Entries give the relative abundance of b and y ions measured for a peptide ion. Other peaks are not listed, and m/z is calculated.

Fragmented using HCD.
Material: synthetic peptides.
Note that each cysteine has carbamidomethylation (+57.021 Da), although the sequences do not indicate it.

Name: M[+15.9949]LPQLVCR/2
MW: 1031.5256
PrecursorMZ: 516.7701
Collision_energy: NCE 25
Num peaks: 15
175.119 2 y1
261.127 22 b2
335.150 3 y2
358.180 1 b3
386.710 58 y6++
434.218 4 y3
443.252 1 y7++
486.238 1 b4
547.302 5 y4
599.322 1 b5
675.361 4 y5
698.391 1 b6
772.413 100 y6
858.421 1 b7
885.497 2 y7

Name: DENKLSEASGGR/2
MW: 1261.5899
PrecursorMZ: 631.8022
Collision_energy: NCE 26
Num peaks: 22
175.119 2 y1
232.140 1 y2
245.077 16 b2
289.162 6 y3
359.120 14 b3
376.194 11 y4
447.231 19 y5
452.746 13 y9++
487.215 17 b4
509.767 66 y10++
574.289 37 y11++
576.274 18 y6
600.299 34 b5
663.306 100 y7
687.331 7 b6
776.390 67 y8
816.373 5 b7
887.411 2 b8
904.485 7 y9
974.443 1 b9
1018.528 4 y10
1088.485 1 b11

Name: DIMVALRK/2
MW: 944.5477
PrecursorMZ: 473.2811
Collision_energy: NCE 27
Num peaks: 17
147.113 4 y1
229.118 83 b2
244.171 1 y4++
293.705 4 y5++
303.214 5 y2
359.226 100 y6++
360.159 41 b3
400.228 1 b7++
415.768 17 y7++
416.298 13 y3
459.227 8 b4
487.335 81 y4
530.264 3 b5
586.404 78 y5
643.348 1 b6
717.444 95 y6
799.449 3 b7